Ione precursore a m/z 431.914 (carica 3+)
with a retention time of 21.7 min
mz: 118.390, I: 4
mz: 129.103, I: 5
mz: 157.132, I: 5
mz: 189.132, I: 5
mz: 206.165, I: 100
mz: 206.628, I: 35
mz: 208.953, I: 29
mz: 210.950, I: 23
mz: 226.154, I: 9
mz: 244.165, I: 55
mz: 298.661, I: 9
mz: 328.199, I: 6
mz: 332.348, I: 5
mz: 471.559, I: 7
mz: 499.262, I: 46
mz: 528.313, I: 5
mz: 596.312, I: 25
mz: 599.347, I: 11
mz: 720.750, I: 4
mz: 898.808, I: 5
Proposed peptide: LRNDPVAGGGLPK (90%)
Modified residues: none
Chemical formula: C56H96N18O17
Calculated monoisotopic mass: 1292.7201 Da
Explained intensity: 42%
Taxon: Pyrococcus furiosus
Annotated peaks: y1-H2O 129.103, y2-H2O 226.154, y2 244.165, b5++ 298.661, b4 499.262, y6 528.313, b5 596.312, y7 599.347

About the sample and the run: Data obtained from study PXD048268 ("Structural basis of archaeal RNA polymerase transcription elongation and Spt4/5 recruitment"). Sample organism: Pyrococcus furiosus. The sample: strain: HisOnly; material: His-tag affinity eluate from cell lysate; genotype: plasmid expressing 6xHis-tag only; treatment: pulldown bait: His-tag only (control); time: 12 hours growth; medium: half-strength SME with yeast extract, peptone, pyruvate; setting: 95 °C, anaerobic. Proteins were subjected to digestion with trypsin. The mass spectrometer was Q Exactive HF.